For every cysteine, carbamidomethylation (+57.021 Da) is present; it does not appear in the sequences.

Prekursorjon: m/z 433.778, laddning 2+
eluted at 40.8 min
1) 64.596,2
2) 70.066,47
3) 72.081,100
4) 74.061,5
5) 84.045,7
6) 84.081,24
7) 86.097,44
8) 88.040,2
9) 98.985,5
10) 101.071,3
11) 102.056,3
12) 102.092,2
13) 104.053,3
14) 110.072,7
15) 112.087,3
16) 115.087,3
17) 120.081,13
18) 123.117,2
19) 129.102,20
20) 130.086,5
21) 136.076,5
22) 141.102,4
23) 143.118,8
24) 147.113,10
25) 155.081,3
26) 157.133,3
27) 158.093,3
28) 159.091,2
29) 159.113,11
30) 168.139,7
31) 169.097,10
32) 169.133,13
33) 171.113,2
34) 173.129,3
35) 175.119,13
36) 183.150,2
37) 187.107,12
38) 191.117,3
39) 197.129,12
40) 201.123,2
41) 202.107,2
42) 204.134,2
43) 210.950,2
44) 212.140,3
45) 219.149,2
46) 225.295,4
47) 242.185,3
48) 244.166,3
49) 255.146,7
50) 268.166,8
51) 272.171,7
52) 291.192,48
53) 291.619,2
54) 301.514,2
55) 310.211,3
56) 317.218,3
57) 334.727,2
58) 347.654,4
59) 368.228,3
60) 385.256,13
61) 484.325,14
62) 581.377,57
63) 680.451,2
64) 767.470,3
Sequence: VSVPVLPR (99%)
PTMs: none; Elemental formula: C40H71N11O10; Calculated monoisotopic mass: 865.5385 Da; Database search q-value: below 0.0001; Measured neutral mass: 865.541 Da
Peak annotations: 72.081 -> V immonium, 581.377 -> y5+, 291.192 -> y5++, 70.066 -> P immonium, 86.097 -> L/I immonium, 484.325 -> y4+, 385.256 -> y3+, 169.133 -> internal VP-CO, 175.119 -> y1+, 187.107 -> b2+, 197.129 -> internal VP, 159.113 -> a2+, 169.097 -> b2-H2O+, 268.166 -> b3-H2O+, 255.146 -> y2-NH3+, 272.171 -> y2+, 112.087 -> R-NH3 immonium, 767.470 -> y7+, 158.093 -> y1-NH3+, 310.211 -> internal PVL, 368.228 -> y3-NH3+, 680.451 -> y6+

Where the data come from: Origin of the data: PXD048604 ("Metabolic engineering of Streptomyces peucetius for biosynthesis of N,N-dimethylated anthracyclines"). Organism of origin: Streptomyces peucetius subsp. caesius. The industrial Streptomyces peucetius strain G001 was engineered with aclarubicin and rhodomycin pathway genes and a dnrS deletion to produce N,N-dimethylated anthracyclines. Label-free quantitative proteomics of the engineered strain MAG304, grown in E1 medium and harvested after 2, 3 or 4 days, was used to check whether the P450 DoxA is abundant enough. The peptides result from digestion with trypsin. Instrument: Q Exactive HF (fragmentation by HCD).